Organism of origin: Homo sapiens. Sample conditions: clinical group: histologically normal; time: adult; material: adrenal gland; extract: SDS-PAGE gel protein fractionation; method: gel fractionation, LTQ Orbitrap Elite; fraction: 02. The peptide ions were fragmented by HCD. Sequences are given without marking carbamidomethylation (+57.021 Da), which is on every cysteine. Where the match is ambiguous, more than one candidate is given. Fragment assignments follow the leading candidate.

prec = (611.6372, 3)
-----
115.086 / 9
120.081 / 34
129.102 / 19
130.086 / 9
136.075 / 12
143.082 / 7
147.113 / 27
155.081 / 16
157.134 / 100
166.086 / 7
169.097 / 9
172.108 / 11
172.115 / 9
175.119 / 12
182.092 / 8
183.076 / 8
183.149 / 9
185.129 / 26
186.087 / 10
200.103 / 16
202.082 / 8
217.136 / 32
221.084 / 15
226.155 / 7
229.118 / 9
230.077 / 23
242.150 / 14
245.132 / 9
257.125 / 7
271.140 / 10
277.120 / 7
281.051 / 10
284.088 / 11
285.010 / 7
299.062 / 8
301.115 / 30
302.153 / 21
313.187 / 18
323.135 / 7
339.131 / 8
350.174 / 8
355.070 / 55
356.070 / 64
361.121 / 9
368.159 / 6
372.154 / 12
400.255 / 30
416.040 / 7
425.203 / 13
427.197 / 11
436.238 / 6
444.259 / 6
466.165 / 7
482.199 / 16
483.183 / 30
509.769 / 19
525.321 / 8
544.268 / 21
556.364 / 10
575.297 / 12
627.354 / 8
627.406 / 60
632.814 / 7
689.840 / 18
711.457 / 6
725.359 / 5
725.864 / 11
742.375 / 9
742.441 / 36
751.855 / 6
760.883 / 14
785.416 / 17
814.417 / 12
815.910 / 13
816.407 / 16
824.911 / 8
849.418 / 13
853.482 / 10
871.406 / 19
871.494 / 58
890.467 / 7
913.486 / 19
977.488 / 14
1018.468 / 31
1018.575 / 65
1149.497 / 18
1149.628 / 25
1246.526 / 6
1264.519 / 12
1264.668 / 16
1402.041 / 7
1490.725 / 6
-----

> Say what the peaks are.
147.113 = y1 +K; 400.255 = y4 +PGV; 556.364 = y5 +R; 627.406 = y6 +A; 436.238 = y8++ +ED; 509.769 = y9++ +F; 575.297 = y10++ +M; 632.814 = y11++ +D; 185.129 = b2 +AL; 313.187 = b3 +Q; 129.102 = y1-H2O; 130.086 = y1-NH3; 751.855 = y14-H2O++; 157.134 = a2; 257.125 = internal AAN; 271.140 = internal QAA; 301.115 = internal AND; 361.121 = internal NDM; 372.154 = internal AAND; 120.081 = imm(F)

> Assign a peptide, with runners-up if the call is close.
  ALQAANDMFEDARPGVK, very high